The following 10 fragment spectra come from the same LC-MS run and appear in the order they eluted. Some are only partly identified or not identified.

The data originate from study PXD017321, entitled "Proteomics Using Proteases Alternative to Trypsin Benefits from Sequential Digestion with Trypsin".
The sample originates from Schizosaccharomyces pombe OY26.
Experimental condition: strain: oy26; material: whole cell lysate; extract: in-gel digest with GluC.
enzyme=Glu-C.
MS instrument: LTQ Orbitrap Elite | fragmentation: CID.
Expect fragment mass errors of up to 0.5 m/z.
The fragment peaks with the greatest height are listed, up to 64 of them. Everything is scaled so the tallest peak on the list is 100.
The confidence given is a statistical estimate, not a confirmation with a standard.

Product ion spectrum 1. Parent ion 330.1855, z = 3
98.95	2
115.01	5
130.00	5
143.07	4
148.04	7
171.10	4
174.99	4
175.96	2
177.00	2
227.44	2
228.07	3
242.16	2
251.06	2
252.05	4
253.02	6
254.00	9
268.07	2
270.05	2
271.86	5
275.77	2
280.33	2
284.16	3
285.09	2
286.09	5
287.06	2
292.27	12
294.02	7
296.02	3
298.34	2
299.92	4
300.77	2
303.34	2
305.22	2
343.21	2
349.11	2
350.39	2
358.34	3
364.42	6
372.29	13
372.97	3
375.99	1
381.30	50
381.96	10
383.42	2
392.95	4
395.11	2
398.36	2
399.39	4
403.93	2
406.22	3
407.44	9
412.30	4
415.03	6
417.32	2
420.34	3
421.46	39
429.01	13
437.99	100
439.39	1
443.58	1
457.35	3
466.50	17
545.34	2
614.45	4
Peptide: GGIDKRTIE
Confidence: 0.99
Peaks accounted for: y1 148.04; y6 2+ 381.30; y7 2+ 437.99; y7 3+ 292.27; y8 2+ 466.50; b2 115.01; b3 228.07; b4 343.21; b8 2+ 421.46; y6-H2O 2+ 372.29; y7-H2O 2+ 429.01

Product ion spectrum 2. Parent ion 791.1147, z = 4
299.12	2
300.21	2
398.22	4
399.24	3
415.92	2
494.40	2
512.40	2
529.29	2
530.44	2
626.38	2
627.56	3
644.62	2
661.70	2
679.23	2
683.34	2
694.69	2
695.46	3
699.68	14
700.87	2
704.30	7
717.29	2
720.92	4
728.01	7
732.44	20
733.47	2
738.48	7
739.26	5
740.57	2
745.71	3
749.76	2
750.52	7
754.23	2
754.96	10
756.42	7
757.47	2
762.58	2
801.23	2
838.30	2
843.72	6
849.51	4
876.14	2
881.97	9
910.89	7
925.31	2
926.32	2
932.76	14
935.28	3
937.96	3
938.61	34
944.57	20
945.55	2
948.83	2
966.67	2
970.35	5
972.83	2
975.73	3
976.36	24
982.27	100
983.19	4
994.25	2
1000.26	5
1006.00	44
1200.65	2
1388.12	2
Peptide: MLVANYSSDSEEQENSQSPNIQPLLHTE with an M+1 precursor
Confidence: 0.60
Next best: IYPGRYTYRDDITKEEM(+15.99)AKVC(+57.02)MENY - 0.10
More than one sequence is compatible with the scan.
Peaks accounted for, assuming the first: y13 2+ 732.44; y17 2+ 982.27; b5 529.29; b25 2+ 1388.12

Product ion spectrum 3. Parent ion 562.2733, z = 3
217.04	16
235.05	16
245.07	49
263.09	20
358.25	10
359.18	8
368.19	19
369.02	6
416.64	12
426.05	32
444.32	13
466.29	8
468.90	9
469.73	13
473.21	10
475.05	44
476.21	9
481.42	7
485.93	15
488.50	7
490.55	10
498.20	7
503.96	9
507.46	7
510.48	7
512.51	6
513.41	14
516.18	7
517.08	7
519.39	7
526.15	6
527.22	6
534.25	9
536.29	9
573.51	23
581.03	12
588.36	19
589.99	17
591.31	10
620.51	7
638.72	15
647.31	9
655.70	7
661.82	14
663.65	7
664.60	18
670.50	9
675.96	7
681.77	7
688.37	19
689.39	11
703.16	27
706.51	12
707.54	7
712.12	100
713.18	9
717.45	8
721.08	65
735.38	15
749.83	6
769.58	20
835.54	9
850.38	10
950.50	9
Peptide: FDTKKN(+0.98)DFDSKLPE
Confidence: 0.95
Peaks accounted for: y2 245.07; y3 358.25; y6 688.37; y7 835.54; y8 950.50; y11 2+ 661.82; y12 2+ 712.12; b2 263.09; b6 735.38; b6 2+ 368.19; b7 850.38; b7 2+ 426.05; b11 2+ 664.60; b12 2+ 721.08; b6-H2O 717.45; b10-H2O 2+ 591.31; y13 3+ or b13 3+ 513.41; b13 2+ or y13 2+ 769.58; y6 13C 689.39

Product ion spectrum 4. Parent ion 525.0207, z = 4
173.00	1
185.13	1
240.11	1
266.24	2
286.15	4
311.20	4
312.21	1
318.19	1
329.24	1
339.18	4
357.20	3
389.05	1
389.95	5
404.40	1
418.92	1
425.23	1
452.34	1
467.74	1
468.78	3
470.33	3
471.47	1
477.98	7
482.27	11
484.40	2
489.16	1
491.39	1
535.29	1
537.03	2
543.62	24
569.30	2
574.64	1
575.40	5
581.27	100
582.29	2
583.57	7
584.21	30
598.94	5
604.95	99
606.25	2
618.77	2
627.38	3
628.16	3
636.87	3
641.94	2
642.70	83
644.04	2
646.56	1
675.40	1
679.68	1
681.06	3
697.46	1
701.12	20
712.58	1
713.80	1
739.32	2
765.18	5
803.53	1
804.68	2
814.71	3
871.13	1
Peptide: GDLAIVKFSPN(+0.98)EQNKHIGE
Confidence: 0.60
Next best: GDLAIVKFSPNEQN(+0.98)KHIGE - 0.25
The site of the modification is ambiguous.
Peaks accounted for, assuming the first: y8 2+ 477.98; y10 2+ 584.21; y11 2+ 627.38; y13 2+ 765.18; y14 2+ 814.71; y14 3+ 543.62; y15 3+ 581.27; y16 3+ 604.95; y17 3+ 642.70; b3 286.15; b4 357.20; b5 470.33; b4-H2O 339.18; b13 2+ or y12 2+ 701.12

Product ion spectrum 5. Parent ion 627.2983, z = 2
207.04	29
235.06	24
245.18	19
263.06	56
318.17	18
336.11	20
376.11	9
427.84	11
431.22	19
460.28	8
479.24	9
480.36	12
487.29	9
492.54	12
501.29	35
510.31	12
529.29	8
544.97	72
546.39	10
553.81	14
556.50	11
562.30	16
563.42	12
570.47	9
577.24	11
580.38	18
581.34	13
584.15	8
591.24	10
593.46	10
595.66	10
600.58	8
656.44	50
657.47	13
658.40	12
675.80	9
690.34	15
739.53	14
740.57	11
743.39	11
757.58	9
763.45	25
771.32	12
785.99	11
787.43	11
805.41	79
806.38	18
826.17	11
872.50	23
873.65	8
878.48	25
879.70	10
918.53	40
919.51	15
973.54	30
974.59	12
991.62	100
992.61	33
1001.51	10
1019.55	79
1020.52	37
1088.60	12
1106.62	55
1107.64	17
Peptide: SFTLDKADIDE
Confidence: 0.99
Peaks accounted for: y2 263.06; y3 376.11; y5 562.30; y6 690.34; y7 805.41; y8 918.53; y9 1019.55; y9 2+ 510.31; b2 235.06; b3 336.11; b7 763.45; b8 878.48; b9 991.62; b10 1106.62; y7-H2O 787.43; y9-H2O 1001.51; b3-H2O 318.17; b5-H2O 546.39; b9-H2O 973.54; b10-H2O 1088.60; y7 13C 806.38; y8 13C 919.51; b9-H2O 13C 974.59; b9 13C 992.61; y9 13C 1020.52; b10 13C 1107.64

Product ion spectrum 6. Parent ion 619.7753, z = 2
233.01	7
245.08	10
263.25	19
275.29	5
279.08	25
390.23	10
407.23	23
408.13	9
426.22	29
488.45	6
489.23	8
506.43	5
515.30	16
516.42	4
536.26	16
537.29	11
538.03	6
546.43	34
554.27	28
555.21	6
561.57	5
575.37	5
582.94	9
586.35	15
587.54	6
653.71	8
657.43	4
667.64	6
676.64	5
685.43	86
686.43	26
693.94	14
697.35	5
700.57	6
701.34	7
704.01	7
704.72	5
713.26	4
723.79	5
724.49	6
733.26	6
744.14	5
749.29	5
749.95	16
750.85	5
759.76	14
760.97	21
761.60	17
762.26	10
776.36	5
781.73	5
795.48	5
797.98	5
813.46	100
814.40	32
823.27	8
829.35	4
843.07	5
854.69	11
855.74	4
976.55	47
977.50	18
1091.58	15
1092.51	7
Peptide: N(+0.98)GWRAVQYDE
Confidence: 0.98
Peaks accounted for: y2 263.25; y3 426.22; y4 554.27; y6 724.49; b4 515.30; b5 586.35; b6 685.43; b7 813.46; b7 2+ 407.23; b8 976.55; b9 1091.58; b9 2+ 546.43; y2-H2O 245.08; y4-H2O 536.26; b7-H2O 795.48; a6 657.43; b4 13C 516.42; y4 13C 555.21; b5 13C 587.54; b6 13C 686.43; b7 13C 814.40; b8 13C 977.50; b9 13C 1092.51

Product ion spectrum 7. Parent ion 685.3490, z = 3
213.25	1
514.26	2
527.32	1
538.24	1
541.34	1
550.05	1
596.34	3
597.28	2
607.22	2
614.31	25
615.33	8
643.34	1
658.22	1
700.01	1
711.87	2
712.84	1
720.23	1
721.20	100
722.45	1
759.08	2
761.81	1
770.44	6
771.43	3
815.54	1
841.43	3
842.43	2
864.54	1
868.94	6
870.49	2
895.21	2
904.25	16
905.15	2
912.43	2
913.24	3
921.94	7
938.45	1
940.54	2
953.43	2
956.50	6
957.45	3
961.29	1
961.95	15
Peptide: LVDWGKAVASAN(+0.98)ARPPTADN
Confidence: 0.85
Peaks accounted for: y6 614.31; y8 841.43; y9 956.50; y18 2+ 921.94; b14 2+ 721.20; b17 2+ 868.94; b18 2+ 904.25; y6-H2O 596.34; b18-H2O 2+ 895.21; y19-H2O 2+ or b19 2+ 961.95; y6 13C 615.33; y8 13C 842.43; y9 13C 957.45

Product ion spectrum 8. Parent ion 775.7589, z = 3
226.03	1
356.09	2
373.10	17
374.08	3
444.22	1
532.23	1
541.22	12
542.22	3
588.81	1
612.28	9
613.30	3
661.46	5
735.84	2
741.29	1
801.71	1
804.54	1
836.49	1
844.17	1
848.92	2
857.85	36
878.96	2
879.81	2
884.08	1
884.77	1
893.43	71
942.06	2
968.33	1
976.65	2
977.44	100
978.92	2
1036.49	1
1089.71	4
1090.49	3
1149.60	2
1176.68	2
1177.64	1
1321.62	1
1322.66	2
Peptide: MLKSLGYDQIPVRVLAPAPQE
Confidence: 0.90
Peaks accounted for: y3 373.10; y4 444.22; y5 541.22; y6 612.28; y11 1176.68; b9 1036.49; b10 1149.60; b15 2+ 857.85; b16 2+ 893.43; b20 2+ 1089.71; y18 2+ or b18 2+ 977.44; y3 13C 374.08; y5 13C 542.22; y11 13C 1177.64

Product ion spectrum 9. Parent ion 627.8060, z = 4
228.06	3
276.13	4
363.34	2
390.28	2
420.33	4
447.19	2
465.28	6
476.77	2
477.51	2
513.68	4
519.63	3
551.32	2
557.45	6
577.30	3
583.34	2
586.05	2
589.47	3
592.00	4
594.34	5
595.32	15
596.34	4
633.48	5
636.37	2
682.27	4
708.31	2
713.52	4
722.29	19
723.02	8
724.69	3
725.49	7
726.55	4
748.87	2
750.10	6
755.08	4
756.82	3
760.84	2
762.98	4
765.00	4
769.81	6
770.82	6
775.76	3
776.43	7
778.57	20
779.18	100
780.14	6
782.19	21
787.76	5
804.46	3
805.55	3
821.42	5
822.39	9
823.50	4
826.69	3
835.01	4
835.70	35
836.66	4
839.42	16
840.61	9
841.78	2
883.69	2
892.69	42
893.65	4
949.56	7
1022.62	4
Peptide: TKGDVENHDSSTN(+0.98)GLINLFKNGF
Confidence: 0.95
Peaks accounted for: y4 465.28; y6 725.49; y7 839.42; b12 2+ 636.37; b14 2+ 722.29; b15 2+ 779.18; b16 2+ 835.70; b17 2+ 892.69; b19 2+ 1022.62; b22 3+ 782.19; y7-NH3 822.39; y5-NH3 or b17 3+ 595.32; y6 13C 726.55; y7-NH3 13C 823.50; y7 13C 840.61

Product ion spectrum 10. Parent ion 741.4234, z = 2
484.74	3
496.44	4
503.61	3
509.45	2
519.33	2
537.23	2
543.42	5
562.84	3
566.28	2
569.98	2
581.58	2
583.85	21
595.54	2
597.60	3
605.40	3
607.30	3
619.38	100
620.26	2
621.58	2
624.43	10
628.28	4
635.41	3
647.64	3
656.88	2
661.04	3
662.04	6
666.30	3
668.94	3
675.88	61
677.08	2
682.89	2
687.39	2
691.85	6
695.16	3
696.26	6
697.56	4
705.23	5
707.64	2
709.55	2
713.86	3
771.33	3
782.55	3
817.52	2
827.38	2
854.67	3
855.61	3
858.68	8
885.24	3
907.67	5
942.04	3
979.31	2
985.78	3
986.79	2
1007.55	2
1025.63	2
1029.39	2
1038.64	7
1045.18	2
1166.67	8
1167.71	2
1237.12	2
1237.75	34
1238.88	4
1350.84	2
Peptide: VLGILQDPAMQAIL
Confidence: 0.90
Peaks accounted for: b5 496.44; b6 624.43; b9 907.67; b10 1038.64; b11 1166.67; b11 2+ 583.85; b12 1237.75; b13 1350.84; b11 13C 1167.71; b12 13C 1238.88